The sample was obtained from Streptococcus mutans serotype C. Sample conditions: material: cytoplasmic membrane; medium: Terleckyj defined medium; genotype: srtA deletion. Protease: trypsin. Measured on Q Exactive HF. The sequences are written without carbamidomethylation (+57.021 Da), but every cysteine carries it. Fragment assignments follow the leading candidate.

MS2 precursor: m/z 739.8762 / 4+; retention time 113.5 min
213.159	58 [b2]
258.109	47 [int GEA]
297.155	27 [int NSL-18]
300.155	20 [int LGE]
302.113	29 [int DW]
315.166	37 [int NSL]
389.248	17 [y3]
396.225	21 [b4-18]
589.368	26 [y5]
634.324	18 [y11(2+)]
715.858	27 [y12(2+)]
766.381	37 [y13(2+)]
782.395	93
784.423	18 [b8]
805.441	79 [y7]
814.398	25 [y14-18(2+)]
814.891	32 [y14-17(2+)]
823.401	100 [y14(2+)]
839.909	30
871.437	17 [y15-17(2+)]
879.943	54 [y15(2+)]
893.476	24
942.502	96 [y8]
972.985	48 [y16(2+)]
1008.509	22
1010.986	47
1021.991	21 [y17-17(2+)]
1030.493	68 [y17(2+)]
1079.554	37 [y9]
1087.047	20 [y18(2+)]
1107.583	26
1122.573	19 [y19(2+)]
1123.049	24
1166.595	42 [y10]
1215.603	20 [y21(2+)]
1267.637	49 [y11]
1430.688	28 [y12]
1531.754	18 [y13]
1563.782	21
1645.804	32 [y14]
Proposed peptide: IVNSLGEAIDWINTYTSHHSESIITR [99%]
PTMs: none
Mass error: +1.0 ppm
Intensity explained: 81%
Source protein: Gamma-glutamyl phosphate reductase (proA, Q8DVM9)
Protein positions: 321-346
Neutral mass: 2955.476 Da
Order not shown by the fragments: I1-V2, N3-L5, G6-E7, S20-E21, S22-I23, I24-R26